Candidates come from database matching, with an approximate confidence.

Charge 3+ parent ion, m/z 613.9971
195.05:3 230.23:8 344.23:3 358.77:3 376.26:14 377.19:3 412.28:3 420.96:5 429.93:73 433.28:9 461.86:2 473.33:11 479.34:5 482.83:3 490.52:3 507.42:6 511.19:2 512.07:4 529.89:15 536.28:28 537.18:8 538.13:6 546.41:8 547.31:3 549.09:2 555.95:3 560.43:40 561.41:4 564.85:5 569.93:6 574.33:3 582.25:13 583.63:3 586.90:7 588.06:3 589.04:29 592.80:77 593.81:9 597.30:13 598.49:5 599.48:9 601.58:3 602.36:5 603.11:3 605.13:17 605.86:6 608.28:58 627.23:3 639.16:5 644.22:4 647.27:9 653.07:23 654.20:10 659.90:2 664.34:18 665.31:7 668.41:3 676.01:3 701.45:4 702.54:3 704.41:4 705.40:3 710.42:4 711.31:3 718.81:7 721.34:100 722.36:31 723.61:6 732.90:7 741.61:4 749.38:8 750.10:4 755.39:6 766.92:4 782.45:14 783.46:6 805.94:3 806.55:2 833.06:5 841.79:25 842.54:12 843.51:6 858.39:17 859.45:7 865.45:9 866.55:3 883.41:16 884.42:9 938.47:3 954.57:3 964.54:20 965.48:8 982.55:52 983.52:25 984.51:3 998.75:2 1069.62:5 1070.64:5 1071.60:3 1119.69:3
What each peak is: y4 = 721.34, y5²⁺ = 429.93, precursor-H2O³⁺ = 608.28, b6 = 982.55, b7²⁺ = 560.43, y4+i = 722.36, b8²⁺ = 589.04, y2 = 536.28, b6+i = 983.52, b9²⁺ = 653.07, b6-H2O = 964.54, y3 = 664.34, y5 = 858.39, b5 = 883.41, y7²⁺ = 529.89, y1 = 376.26, b4 = 782.45, b5-H2O = 865.45, y3-NH3 = 647.27, b5-H2O²⁺ = 433.28, b5+i = 884.42, y2+i = 537.18, y10²⁺ = 749.38, b6-H2O+i = 965.48, y3+i = 665.31, y5+i = 859.45, b10²⁺ = 732.90, b4+i = 783.46, y6²⁺ = 479.34, b5-H2O+i = 866.55, y1+i = 377.19
Candidate peptides:
1. [TMT6plex]-IFYETVHGQC[Carbamidomethyl]K[TMT6plex]	99%
Modified residues: a TMT 6/10/11-plex tag on the N-terminus, carbamidomethylation on C10 and a TMT 6/10/11-plex tag on K11
Calculated monoisotopic mass: 1838.9755 Da
Share of listed intensity explained: 61%
Bonds covered: 8 of 10
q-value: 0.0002
From protein: Fetuin-B (Fetub, Q9QX79)
Order not shown by the fragments: F2-E4

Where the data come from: The biological source of the sample is Rattus norvegicus. Experimental condition: strain: Han Wistar (RjHan:WI); time: 12 weeks on diet; diet: CDAA and CSAA animals mixed in one TMT plex. Protease for the digest: trypsin. MS/MS on Orbitrap Fusion Lumos, fragmentation by CID. Low-resolution MS/MS; allow 0.5 m/z on fragment masses.